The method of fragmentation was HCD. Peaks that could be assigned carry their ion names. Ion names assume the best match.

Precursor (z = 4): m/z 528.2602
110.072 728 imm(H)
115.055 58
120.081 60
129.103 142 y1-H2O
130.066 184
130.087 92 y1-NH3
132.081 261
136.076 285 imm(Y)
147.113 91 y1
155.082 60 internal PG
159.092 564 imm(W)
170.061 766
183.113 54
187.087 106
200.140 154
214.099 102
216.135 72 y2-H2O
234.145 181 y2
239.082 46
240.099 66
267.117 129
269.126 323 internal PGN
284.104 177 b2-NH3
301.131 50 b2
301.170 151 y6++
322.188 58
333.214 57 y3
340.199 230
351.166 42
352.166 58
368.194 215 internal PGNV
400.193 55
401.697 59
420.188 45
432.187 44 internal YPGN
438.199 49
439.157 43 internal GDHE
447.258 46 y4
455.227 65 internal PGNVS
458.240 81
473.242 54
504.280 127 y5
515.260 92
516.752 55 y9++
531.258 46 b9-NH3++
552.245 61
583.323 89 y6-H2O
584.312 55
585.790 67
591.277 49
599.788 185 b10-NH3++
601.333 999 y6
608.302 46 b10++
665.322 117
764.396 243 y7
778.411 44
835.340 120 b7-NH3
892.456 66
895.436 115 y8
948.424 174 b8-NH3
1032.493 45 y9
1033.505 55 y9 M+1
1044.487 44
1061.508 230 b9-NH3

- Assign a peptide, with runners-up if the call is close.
  WNLGDHELLHMYPGNVSK
Match confidence: secure

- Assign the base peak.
  m/z 601.333 = y6; the last 6 residues (PGNVSK), charge 1+.